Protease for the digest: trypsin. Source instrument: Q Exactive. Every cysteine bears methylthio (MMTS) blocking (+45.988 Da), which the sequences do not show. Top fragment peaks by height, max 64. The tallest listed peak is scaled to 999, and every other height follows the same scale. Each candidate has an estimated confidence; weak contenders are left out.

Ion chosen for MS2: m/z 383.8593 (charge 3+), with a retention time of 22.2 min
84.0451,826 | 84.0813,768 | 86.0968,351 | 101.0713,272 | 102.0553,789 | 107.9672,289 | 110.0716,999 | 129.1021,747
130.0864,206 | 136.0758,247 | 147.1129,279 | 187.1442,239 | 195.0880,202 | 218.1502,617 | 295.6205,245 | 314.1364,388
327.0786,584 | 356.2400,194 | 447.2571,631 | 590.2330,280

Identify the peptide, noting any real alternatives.
HGHEELTQAK [0.99]

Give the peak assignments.
84.0451: Imm-E-H2O | 84.0813: Imm-K-NH3 | 86.0968: Imm-L/I | 101.0713: Imm-Q | 102.0553: Imm-E | 110.0716: Imm-H | 129.1021: y1-H2O | 130.0864: y1-NH3 | 147.1129: y1 | 195.0880: b2 | 218.1502: y2 | 295.6205: b5++ | 314.1364: b3-H2O | 447.2571: y4 | 590.2330: b5